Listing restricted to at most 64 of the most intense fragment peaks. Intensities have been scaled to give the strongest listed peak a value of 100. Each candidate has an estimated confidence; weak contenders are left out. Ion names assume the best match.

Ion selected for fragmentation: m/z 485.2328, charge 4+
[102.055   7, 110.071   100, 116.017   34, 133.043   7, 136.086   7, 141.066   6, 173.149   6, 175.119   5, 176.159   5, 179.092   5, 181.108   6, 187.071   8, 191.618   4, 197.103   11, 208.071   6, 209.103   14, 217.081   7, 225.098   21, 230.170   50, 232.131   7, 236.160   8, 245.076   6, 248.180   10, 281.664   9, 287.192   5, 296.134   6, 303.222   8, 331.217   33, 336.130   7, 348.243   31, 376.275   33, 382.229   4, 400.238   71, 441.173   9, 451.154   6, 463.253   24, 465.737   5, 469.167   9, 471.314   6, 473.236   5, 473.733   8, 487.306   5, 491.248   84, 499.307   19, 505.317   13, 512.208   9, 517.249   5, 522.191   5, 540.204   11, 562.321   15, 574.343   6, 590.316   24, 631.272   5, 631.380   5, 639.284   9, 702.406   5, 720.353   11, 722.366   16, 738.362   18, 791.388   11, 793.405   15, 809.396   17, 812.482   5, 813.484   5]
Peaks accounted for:
- 110.071: Imm-H
- 491.248: b2
- 230.170: whole tag
- 331.217: b1
- 376.275: y1
- 463.253: a2
- 590.316: b3
- 225.098: int. H[Oxidation]A
- 722.366: y4
- 562.321: a3
- 793.405: y5
- 505.317: y2
- 197.103: int. H[Oxidation]A-CO
- 639.284: y9++
- 441.173: int. ESH[Oxidation]A
- 303.222: a1
- 473.733: y6++
- 187.071: int. AD
- 133.043: Imm-C(cam)
- 102.055: Imm-E
- 217.081: int. ES
- 245.076: int. DE
- 473.236: b2-H2O
- 517.249: y7++
- 487.306: y2-H2O
Ranking:
1) [TMT6plex]-TC[Carbamidomethyl]VADESH[Oxidation]AGC[Carbamidomethyl]EK[TMT6plex] 70%
2) something unlisted 30%

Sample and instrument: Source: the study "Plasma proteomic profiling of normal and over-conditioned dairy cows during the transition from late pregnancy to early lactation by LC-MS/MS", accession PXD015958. This sample is of Bos taurus origin. Conditions of this sample: strain: Holstein; material: blood plasma. Digestion: trypsin. The mass spectrometer used for acquisition was Q Exactive Plus.